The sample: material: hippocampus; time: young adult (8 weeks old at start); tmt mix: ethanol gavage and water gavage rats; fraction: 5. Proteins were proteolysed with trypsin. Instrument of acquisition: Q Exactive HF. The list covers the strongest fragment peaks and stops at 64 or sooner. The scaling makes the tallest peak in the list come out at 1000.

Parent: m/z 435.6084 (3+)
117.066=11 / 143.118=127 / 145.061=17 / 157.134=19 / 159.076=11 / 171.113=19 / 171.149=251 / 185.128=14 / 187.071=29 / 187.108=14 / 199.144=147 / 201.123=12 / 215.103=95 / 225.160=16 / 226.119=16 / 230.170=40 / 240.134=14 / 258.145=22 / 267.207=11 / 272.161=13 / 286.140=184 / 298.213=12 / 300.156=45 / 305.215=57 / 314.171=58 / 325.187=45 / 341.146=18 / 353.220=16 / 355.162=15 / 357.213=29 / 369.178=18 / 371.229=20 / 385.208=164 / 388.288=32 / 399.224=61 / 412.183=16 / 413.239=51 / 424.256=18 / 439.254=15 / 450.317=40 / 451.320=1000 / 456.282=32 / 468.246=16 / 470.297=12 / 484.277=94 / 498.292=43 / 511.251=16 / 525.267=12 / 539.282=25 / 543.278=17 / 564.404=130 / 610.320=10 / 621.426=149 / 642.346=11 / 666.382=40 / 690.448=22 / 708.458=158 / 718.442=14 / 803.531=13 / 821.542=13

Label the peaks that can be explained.
SG-CO internal = 117.066, GL-CO internal = 143.118, SG internal = 145.061, AL-CO internal = 157.134, DA-CO internal = 159.076, GL internal = 171.113, a2 = 171.149, AL internal = 185.128, DA internal = 187.071, VD-CO internal = 187.108, b2 = 199.144, LS internal = 201.123, VD internal = 215.103, LSG-H2O internal = 240.134, LSG internal = 258.145, ALS internal = 272.161, VDA internal = 286.140, b3 = 298.213, DAL internal = 300.156, whole tag = 305.215, VVD internal = 314.171, LSGL internal = 371.229, VVDA internal = 385.208, VDAL internal = 399.224, b4 = 413.239, y1 = 451.320, a5 = 456.282, b5 = 484.277, y2 = 564.404, y3 = 621.426, b7-H2O = 666.382, y4-H2O = 690.448, y4 = 708.458, y5-H2O = 803.531, y5 = 821.542

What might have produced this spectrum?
{"VVVDALSGLK[TMTpro]": "99%"}

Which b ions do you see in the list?
b2, b3, b4 and b5.

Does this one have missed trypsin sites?
The peptide contains none.

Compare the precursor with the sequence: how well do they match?
Calculated m/z 435.6085 implies an error of -0.2 ppm.

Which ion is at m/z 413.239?
The identity of the m/z 413.239 peak is b4: the first 4 residues (VVVD), charge 1+.